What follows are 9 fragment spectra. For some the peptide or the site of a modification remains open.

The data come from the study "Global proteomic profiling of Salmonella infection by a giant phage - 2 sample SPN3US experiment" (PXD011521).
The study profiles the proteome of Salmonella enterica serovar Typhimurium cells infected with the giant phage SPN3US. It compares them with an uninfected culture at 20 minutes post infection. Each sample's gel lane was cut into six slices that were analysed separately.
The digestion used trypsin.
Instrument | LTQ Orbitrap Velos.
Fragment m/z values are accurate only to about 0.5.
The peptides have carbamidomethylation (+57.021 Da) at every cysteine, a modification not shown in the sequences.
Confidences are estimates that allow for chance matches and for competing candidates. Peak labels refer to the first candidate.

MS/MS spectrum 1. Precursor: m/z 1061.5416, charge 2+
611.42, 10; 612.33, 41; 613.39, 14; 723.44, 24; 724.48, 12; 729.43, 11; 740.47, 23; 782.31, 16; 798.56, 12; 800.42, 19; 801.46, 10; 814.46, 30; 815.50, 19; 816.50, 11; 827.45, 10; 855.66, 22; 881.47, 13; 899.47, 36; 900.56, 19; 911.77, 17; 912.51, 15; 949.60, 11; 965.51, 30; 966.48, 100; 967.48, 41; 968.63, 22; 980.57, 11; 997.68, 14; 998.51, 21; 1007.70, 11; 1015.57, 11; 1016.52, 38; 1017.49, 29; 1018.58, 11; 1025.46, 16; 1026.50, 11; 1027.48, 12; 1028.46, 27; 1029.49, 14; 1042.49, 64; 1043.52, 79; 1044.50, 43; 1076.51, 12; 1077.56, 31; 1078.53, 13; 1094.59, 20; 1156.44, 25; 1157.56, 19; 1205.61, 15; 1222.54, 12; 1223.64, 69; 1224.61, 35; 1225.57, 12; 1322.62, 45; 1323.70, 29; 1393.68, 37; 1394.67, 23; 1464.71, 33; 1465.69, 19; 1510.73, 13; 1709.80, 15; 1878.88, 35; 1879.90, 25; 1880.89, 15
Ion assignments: {"612.33": "y6", "740.47": "y7", "966.48": "y9", "1094.59": "y10", "1223.64": "y11", "1322.62": "y12", "1393.68": "y13", "1464.71": "y14", "798.56": "y15^2", "1709.80": "y17", "855.66": "y17^2", "729.43": "b8", "800.42": "b9", "899.47": "b10", "1028.46": "b11", "1156.44": "b12", "1510.73": "b15", "1878.88": "b19", "723.44": "y7-17", "1076.51": "y10-18", "1077.56": "y10-17", "1205.61": "y11-18", "782.31": "b9-18", "881.47": "b10-18", "613.39": "y6+i", "724.48": "y7-17+i", "801.46": "b9+i", "900.56": "b10+i", "967.48": "y9+i", "1029.49": "b11+i", "1078.53": "y10-17+i", "1157.56": "b12+i", "1224.61": "y11+i", "1323.70": "y12+i", "1394.67": "y13+i", "1465.69": "y14+i", "1879.90": "b19+i"}
Top candidate: GEILGGMAAVEQPEKPAAQ(+0.98)PK [strong, 95%]
Order taken from the database: G1-L4, P13-E14, P16-Q19, P20-K21

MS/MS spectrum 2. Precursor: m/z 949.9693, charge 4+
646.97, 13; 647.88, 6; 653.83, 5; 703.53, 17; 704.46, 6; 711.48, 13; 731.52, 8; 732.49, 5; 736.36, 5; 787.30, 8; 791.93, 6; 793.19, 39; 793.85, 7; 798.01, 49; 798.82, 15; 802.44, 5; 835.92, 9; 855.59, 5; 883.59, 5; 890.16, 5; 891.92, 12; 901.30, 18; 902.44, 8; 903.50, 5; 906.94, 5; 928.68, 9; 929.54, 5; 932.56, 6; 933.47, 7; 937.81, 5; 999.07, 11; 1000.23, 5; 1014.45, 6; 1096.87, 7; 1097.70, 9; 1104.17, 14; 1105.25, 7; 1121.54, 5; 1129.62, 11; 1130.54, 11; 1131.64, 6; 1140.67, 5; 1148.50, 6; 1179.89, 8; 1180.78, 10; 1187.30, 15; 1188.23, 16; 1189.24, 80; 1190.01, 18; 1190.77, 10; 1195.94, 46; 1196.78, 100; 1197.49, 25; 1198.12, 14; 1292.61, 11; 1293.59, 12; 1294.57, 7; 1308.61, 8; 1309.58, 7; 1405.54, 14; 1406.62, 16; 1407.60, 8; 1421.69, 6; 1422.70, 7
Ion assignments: {"1196.78": "y23^2", "798.01": "y23^3", "835.92": "y24^3", "928.68": "y26^3", "802.44": "b8", "901.30": "b9", "1014.45": "b10", "1129.62": "b11", "1292.61": "b12", "646.97": "b12^2", "1405.54": "b13", "1198.12": "b23^2", "1189.24": "b23-18^2", "902.44": "b9+i"}
Top candidate: GVQAM(+15.99)LDAVIDYLPSPVDVPAINGILDDGKDTP(+15.99)AER [very weak, 20%]; alternatively GVQAM(+15.99)LDAVIDYLPSP(+15.99)VDVPAINGILDDGKDTPAER [very weak, 10%]

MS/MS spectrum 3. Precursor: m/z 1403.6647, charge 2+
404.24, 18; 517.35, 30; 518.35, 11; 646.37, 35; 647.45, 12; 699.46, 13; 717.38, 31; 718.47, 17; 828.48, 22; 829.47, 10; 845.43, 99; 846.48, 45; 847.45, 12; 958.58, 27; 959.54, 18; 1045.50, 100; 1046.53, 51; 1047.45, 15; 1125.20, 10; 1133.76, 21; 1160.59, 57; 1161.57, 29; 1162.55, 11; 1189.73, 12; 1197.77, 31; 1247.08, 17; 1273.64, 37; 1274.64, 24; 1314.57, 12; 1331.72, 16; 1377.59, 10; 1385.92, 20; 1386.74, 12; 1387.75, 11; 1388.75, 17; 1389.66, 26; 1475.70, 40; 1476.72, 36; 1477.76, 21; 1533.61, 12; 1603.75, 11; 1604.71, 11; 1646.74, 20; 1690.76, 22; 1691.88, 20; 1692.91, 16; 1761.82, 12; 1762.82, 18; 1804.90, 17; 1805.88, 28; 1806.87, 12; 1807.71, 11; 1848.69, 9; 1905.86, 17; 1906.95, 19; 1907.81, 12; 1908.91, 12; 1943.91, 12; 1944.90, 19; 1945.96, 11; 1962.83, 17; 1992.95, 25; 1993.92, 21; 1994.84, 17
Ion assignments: {"404.24": "y3", "517.35": "y4", "646.37": "y5", "717.38": "y6", "845.43": "y7", "958.58": "y8", "1045.50": "y9", "1160.59": "y10", "1273.64": "y11", "1388.75": "y12", "1475.70": "y13", "1603.75": "y14", "1690.76": "y15", "1805.88": "y16", "1993.92": "y18", "1133.76": "y21^2", "1197.77": "y22^2", "1247.08": "y23^2", "1331.72": "b13", "1533.61": "b15", "1646.74": "b16", "1761.82": "b17", "1848.69": "b18", "828.48": "y7-17", "1314.57": "b13-17", "1943.91": "b19-18", "1944.90": "b19-17", "699.46": "b7 or y6-18", "518.35": "y4+i", "647.45": "y5+i", "718.47": "y6+i", "829.47": "y7-17+i", "846.48": "y7+i", "959.54": "y8+i", "1046.53": "y9+i", "1161.57": "y10+i", "1274.64": "y11+i", "1476.72": "y13+i", "1604.71": "y14+i", "1691.88": "y15+i", "1806.87": "y16+i", "1945.96": "b19-17+i", "1994.84": "y18+i"}
Top candidate: ELAVQSANSTN(+0.98)SQSDLDSIQAEITQR [very weak, 35%]; alternatively ELAVQSAN(+0.98)STNSQSDLDSIQAEITQR [very weak, 30%]; alternatively ELAVQSANSTNSQ(+0.98)SDLDSIQAEITQR [very weak, 20%]; alternatively ELAVQ(+0.98)SANSTNSQSDLDSIQAEITQR [very weak, 10%]

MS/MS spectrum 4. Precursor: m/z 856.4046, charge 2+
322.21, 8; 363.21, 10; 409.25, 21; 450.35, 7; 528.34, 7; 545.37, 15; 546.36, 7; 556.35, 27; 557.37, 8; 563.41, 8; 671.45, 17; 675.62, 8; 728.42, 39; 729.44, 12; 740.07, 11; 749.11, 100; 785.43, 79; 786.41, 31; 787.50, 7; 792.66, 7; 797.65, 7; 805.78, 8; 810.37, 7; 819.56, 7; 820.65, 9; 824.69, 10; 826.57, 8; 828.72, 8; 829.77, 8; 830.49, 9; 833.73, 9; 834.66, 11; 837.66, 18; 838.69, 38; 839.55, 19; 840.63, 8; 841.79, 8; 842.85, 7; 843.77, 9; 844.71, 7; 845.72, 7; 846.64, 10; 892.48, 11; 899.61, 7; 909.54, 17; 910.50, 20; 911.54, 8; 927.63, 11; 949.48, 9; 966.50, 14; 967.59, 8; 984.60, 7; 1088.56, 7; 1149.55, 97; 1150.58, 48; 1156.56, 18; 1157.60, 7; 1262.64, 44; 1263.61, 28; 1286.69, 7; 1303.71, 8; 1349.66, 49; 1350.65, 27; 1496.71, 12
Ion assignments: {"322.21": "y2", "409.25": "y3", "556.35": "y4", "671.45": "y5", "728.42": "y6", "785.43": "y7", "1149.55": "y11", "1262.64": "y12", "1349.66": "y13", "675.62": "y13^2", "1496.71": "y14", "749.11": "y14^2", "363.21": "b3", "450.35": "b4", "563.41": "b5", "927.63": "b9", "984.60": "b10", "1156.56": "b12", "1303.71": "b13", "740.07": "y14-18^2", "545.37": "b5-18", "909.54": "b9-18", "910.50": "b9-17", "966.50": "b10-18", "1286.69": "b13-17", "557.37": "y4+i", "729.44": "y6+i", "786.41": "y7+i", "911.54": "b9-17+i", "1150.58": "y11+i", "1157.60": "b12+i", "1263.61": "y12+i", "1350.65": "y13+i"}
Top candidate: TNFSLN(-17.03)GPLGGDFSFR [moderate, 70%]

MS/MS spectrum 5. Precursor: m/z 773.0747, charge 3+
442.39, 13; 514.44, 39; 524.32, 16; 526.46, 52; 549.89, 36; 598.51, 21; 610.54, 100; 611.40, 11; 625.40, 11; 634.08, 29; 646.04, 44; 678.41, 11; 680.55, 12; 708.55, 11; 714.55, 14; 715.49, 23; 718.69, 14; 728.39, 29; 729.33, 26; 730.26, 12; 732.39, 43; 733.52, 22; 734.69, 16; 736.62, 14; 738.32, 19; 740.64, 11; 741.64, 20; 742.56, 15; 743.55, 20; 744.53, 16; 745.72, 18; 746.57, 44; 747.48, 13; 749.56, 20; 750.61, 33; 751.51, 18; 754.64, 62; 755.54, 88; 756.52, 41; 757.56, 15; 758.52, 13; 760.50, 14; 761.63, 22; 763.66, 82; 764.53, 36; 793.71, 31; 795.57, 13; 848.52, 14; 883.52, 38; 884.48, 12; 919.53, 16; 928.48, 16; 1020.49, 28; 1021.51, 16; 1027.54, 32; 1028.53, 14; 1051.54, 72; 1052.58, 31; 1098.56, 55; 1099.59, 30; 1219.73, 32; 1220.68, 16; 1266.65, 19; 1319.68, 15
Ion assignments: {"715.49": "y6", "883.52": "y8", "442.39": "y8^2", "1051.54": "y10", "526.46": "y10^2", "1219.73": "y12", "610.54": "y12^2", "646.04": "y13^2", "793.71": "y16^2", "732.39": "b7", "928.48": "b9", "1027.54": "b10", "1098.56": "b11", "549.89": "b11^2", "598.51": "b12^2", "1266.65": "b13", "634.08": "b13^2", "733.52": "b7+i", "884.48": "y8+i", "1028.53": "b10+i", "1052.58": "y10+i", "1099.59": "b11+i", "1220.68": "y12+i"}
Top candidate: FGQQEAAPVVAPAPAPAPE(+14.02)VQTK [very weak, 35%]

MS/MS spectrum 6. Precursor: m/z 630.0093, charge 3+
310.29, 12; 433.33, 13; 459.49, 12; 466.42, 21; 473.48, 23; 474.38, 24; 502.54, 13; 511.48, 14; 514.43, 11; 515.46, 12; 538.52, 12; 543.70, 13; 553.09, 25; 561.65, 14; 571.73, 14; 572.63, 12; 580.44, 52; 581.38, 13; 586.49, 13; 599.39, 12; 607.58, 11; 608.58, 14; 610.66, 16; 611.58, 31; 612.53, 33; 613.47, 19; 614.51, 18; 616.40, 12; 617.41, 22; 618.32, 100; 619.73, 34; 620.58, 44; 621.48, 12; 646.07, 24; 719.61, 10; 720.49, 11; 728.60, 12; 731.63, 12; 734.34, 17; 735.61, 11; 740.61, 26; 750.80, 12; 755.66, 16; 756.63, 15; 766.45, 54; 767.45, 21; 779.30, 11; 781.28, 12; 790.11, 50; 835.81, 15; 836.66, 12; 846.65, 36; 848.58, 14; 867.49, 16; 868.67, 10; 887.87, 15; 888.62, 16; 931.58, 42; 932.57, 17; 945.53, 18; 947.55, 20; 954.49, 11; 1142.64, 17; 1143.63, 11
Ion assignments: {"433.33": "y4", "580.44": "y5", "766.45": "y6", "867.49": "y7", "954.49": "y8", "740.61": "y12^2", "790.11": "y13^2", "846.65": "y14^2", "310.29": "b3", "511.48": "b9^2", "728.60": "b12^2", "616.40": "b6-18", "617.41": "b6-17", "581.38": "y5+i", "767.45": "y6+i", "868.67": "y7+i"}
Top candidate: (+26.02)-LGIVKPWNSTWFANTK [weak, 60%]

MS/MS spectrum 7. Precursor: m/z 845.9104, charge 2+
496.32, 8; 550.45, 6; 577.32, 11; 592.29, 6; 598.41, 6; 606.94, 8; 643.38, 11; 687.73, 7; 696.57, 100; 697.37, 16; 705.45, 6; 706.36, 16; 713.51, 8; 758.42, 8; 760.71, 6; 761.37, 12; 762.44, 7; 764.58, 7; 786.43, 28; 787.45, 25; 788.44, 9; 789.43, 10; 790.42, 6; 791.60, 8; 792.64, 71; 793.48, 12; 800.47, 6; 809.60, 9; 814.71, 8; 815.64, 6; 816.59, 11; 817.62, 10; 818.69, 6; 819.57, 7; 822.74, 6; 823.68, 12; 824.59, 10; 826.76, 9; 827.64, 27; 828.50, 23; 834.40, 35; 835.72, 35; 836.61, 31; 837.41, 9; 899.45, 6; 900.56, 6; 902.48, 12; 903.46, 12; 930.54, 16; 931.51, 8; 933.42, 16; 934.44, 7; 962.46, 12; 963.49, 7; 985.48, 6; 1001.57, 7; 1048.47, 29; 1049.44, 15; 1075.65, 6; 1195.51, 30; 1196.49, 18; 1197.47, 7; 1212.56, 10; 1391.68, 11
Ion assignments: {"577.32": "y4", "706.36": "y5", "834.40": "y6", "933.42": "y7", "1048.47": "y8", "1195.51": "y9", "598.41": "y9^2", "1391.68": "y11", "696.57": "y11^2", "789.43": "y13^2", "496.32": "b5", "643.38": "b6", "758.42": "b7", "985.48": "b9", "934.44": "y7+i", "1049.44": "y8+i", "1196.49": "y9+i"}
Top candidate: LGEPVFDVQECQ(+0.98)IR [strong, 95%]
Order taken from the database: G2-E3, P4-V5, C11-R14

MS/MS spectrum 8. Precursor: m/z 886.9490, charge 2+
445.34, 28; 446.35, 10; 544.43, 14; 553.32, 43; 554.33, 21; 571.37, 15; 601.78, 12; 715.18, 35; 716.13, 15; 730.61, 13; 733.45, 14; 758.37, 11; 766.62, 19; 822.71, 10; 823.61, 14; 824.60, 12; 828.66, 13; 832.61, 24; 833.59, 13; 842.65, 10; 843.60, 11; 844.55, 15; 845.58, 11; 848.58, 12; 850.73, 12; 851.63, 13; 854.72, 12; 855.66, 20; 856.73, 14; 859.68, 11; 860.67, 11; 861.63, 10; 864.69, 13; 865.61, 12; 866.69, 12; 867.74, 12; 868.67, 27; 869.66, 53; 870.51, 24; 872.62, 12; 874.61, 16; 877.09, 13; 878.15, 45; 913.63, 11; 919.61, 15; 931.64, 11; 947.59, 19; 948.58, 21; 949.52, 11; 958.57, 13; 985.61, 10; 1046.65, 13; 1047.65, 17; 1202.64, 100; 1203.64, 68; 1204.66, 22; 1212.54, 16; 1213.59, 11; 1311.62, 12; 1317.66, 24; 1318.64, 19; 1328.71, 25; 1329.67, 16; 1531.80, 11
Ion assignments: {"445.34": "y4", "544.43": "y5", "730.61": "y6", "844.55": "y7", "958.57": "y8", "1202.64": "y10", "1317.66": "y11", "1531.80": "y13", "766.62": "y13^2", "571.37": "b5", "1328.71": "b11", "1212.54": "b10-17", "1311.62": "b11-17", "553.32": "b5-18 or y9^2", "878.15": "prec-18^2", "446.35": "y4+i", "845.58": "y7+i", "1203.64": "y10+i", "1213.59": "b10-17+i", "1318.64": "y11+i", "1329.67": "b11+i"}
Top candidate: QLAE(+14.02)DPFNNWVALNK [strong, 85%]
Order taken from the database: Q1-L2, A3-E4, P6-F7, A12-K15

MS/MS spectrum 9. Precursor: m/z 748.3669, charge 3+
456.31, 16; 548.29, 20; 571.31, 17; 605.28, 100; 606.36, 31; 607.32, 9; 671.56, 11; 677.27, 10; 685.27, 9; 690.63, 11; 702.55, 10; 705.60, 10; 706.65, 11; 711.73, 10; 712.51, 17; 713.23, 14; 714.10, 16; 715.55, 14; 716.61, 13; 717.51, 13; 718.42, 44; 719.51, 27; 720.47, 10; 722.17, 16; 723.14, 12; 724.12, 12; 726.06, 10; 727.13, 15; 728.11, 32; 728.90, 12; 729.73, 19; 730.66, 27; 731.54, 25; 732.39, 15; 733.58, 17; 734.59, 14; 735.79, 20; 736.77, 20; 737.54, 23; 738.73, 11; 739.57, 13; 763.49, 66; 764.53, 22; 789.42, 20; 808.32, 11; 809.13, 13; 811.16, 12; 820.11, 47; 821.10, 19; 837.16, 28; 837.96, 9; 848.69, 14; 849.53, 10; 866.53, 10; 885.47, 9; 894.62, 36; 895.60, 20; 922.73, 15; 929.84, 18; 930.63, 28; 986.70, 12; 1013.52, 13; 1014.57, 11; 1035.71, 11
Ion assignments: {"548.29": "y4", "605.28": "y5", "718.42": "y6", "789.42": "y7", "837.16": "y16^2", "894.62": "y17^2", "986.70": "y19^2", "456.31": "b5", "671.56": "b14^2", "728.11": "b15^2", "763.49": "b16^2", "820.11": "b17^2", "848.69": "b18^2", "571.31": "b6 or b12^2", "606.36": "y5+i", "719.51": "y6+i"}
Top candidate: GDVLADGPSTDLGE(+14.02)LALGQNMR [weak, 45%]; alternatively GDVLADGPSTD(+14.02)LGELALGQNMR [very weak, 30%]